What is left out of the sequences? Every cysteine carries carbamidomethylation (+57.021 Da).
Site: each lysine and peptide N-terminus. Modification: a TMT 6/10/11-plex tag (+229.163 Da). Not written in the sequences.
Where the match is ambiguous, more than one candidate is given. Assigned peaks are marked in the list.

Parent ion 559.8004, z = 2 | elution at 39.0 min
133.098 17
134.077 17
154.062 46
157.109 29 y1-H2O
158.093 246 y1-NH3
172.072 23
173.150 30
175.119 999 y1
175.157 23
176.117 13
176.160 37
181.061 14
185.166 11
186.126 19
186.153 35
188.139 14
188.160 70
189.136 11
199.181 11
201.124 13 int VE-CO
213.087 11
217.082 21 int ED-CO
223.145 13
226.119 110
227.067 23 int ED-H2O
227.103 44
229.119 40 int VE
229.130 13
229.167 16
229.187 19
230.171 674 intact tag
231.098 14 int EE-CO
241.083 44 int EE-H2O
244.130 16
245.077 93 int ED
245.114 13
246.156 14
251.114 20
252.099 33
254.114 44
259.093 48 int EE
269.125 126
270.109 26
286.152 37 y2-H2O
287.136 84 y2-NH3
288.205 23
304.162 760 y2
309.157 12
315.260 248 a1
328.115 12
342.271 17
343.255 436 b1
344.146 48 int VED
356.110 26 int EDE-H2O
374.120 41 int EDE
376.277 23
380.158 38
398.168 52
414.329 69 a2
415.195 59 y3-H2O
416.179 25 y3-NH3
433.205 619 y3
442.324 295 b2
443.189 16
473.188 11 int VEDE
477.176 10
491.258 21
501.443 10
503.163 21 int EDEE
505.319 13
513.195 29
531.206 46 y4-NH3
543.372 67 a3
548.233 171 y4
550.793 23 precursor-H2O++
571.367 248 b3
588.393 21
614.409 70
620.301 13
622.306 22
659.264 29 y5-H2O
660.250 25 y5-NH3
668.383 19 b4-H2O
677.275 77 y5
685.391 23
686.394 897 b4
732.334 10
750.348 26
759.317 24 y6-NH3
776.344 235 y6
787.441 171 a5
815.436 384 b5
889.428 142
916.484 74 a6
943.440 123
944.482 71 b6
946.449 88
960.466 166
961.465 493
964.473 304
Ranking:
1. LVEDEER: high
Precursor error: +4.0 ppm
Matched intensity: 74%
Bonds covered: 6 of 6
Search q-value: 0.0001
Species: Mus musculus
Precursor neutral mass: 1117.586 Da
Stretches of unproven order: none

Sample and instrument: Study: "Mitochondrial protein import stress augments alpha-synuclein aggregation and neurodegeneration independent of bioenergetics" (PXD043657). In terms of species, the sample is from Mus musculus. Experimental condition: material: spinal cord, Triton X-100 insoluble fraction; extract: 0.5% Triton X-100 insoluble fraction. Proteolytic enzyme: trypsin. Spectra were acquired on Orbitrap Fusion Lumos.